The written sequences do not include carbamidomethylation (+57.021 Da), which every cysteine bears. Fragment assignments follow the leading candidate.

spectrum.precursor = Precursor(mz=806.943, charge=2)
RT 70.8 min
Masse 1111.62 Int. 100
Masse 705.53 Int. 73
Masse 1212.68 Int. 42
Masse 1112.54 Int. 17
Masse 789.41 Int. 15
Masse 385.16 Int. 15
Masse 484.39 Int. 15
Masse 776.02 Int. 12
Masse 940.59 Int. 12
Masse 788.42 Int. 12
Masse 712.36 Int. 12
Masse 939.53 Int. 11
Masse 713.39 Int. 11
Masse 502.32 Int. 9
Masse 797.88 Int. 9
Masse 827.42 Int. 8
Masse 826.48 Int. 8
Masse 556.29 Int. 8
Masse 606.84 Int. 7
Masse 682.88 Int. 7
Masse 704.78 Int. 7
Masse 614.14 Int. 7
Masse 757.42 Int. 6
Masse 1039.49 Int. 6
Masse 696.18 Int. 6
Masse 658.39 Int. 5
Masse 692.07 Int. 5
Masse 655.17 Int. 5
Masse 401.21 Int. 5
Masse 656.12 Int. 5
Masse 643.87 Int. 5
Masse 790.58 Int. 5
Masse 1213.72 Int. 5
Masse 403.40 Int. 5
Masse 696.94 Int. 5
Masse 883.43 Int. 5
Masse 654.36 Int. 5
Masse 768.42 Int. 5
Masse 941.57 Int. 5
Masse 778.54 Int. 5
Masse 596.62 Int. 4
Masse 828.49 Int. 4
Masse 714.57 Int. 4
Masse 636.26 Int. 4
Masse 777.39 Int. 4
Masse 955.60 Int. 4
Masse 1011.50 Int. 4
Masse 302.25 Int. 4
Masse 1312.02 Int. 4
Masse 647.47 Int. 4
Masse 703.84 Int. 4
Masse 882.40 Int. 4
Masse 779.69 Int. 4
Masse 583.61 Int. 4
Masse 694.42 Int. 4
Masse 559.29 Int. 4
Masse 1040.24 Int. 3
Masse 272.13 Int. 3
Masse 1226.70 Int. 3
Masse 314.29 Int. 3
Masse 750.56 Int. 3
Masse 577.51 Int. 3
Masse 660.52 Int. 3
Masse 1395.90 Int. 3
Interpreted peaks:
mz,ion
658.39,y6
1111.62,y10
556.29,y10^2
1212.68,y11
692.07,y13^2
302.25,b3
401.21,b4
502.32,b5
955.60,b9
1395.90,b13
272.13,y3-NH3
385.16,y4-NH3
484.39,b5-H2O
797.88,precursor-H2O^2
1112.54,y10 M+1
1213.72,y11 M+1
Candidate peptides:
* VMAVTPEQVQQLAAK, probability 99%
Modifications: none
Share of listed intensity explained: 42%
Protein: Peptidase, M16 (Pitrilysin) family (MXAN_1624, Q1DBU7)
Location: 429-443
Organism: Myxococcus xanthus
Measured neutral mass: 1611.871 Da
Cleavage: one end was not made by the enzyme

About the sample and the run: In terms of species, the sample is from Myxococcus xanthus DK 1622. The sample: strain: DK1622; material: colony cells from interaction zone; medium: CTT agar (1.5%); pairing: wild type with wild type (non-boundary); genotype: wild type. Proteolytic enzyme: trypsin. How were the spectra acquired? On LTQ Orbitrap Velos, using CID. Fragment tolerance: 0.5 m/z.